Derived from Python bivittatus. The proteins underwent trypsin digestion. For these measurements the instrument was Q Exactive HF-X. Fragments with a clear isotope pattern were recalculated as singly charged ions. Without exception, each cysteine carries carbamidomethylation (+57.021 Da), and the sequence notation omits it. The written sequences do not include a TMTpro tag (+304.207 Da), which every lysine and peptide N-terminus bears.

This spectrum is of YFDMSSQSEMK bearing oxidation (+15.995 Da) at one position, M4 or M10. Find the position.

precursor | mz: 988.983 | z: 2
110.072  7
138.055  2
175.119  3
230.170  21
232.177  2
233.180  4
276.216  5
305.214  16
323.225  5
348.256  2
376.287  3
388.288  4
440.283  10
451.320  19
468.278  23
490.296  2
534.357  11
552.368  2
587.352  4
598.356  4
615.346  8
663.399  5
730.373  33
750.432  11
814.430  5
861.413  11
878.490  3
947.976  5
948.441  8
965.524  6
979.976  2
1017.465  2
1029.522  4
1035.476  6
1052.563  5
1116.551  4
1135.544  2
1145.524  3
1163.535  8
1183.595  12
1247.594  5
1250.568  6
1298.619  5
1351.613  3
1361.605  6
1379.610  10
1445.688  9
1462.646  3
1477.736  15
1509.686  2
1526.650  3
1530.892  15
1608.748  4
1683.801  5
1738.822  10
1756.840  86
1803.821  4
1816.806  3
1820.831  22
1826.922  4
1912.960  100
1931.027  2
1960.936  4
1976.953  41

Take b(4)+ at 861.413, b(5)+ at 948.441 and b(9)+ at 1379.610: this evidence fits M10 and not M4. M10 bears the modification, and the peptide is YFDMSSQSEM[+15.9949]K.

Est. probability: 99%
Fragment matches: 305.214 -> tag ion, 440.283 -> a(1)+, 451.320 -> y(1)+, 468.278 -> b(1)+, 534.357 -> y(2)-CH4SO+, 587.352 -> a(2)+, 598.356 -> y(2)+, 615.346 -> b(2)+, 663.399 -> y(3)-CH4SO+, 730.373 -> b(3)+, 750.432 -> y(4)-CH4SO+, 814.430 -> y(4)+, 861.413 -> b(4)+, 878.490 -> y(5)-CH4SO+, 948.441 -> b(5)+, 965.524 -> y(6)-CH4SO+, 979.976 -> precursor-H2O++, 1017.465 -> b(6)-H2O+, 1029.522 -> y(6)+, 1035.476 -> b(6)+, 1116.551 -> y(7)+, 1135.544 -> a(7)+, 1145.524 -> b(7)-H2O+, 1163.535 -> b(7)+, 1183.595 -> y(8)-CH4SO+, 1247.594 -> y(8)+, 1250.568 -> b(8)+, 1298.619 -> y(9)-CH4SO+, 1351.613 -> a(9)+, 1361.605 -> b(9)-H2O+, 1379.610 -> b(9)+, 1445.688 -> y(10)-CH4SO+, 1462.646 -> b(10)-CH4SO+, 1509.686 -> y(10)+, 1526.650 -> b(10)+, 1976.953 -> precursor+